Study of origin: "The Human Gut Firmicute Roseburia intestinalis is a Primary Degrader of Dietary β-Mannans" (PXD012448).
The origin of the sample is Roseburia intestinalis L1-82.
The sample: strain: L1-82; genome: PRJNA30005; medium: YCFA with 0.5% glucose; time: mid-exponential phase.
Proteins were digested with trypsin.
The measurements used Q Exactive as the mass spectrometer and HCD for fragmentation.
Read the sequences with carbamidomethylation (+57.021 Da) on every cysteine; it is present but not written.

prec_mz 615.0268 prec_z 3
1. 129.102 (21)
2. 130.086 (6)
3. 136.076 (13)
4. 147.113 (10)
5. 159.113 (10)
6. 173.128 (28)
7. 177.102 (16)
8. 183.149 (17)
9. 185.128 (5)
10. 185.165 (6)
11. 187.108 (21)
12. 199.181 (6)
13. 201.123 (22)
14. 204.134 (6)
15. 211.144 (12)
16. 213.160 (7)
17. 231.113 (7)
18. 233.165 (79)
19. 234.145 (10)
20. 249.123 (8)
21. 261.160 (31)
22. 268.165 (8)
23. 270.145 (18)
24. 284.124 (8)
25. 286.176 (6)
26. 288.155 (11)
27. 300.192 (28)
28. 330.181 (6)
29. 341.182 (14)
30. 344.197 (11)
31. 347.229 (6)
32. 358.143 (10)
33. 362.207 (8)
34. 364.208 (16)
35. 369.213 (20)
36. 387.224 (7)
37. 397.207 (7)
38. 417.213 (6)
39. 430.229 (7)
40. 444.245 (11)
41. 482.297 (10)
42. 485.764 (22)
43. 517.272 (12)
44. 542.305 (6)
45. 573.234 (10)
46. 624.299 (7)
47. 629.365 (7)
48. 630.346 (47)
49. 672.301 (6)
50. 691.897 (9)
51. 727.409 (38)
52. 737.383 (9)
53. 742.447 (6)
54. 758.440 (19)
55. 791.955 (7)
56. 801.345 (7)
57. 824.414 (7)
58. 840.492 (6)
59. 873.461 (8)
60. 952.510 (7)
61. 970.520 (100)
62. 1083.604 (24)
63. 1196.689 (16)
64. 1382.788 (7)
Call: IFTVSVLLPDKPGELSK
Chance of being right: 99%
Monoisotopic mass: 1842.0503 Da
Precursor error: +4.5 ppm
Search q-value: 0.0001
Interpreted peaks: y1-H2O at 129.102; y1-NH3 at 130.086; y1 at 147.113; internal VS-CO at 159.113; internal TV-CO at 173.128; internal LP-CO at 183.149; internal VL-CO at 185.165; internal VS at 187.108; internal TV at 201.123; internal LP at 211.144; internal VL at 213.160; internal FT-H2O at 231.113; a2 at 233.165; y2 at 234.145; internal FT at 249.123; b2 at 261.160; internal VSV-H2O at 268.165; internal TVS-H2O at 270.145; internal PGE at 284.124; internal VSV at 286.176; internal TVS at 288.155; internal SVL at 300.192; internal PDK at 341.182; b3-H2O at 344.197; y3 at 347.229; b3 at 362.207; internal TVSV at 387.224; internal PGEL at 397.207; y9²⁺ at 485.764; y10²⁺ at 542.305; internal PDKPGE at 624.299; b6-H2O at 629.365; y6 at 630.346; y13²⁺ at 691.897; b7-H2O at 742.447; y7 at 758.440; y15²⁺ at 791.955; y8 at 873.461; y9-H2O at 952.510; y9 at 970.520; y10 at 1083.604; y11 at 1196.689; y13 at 1382.788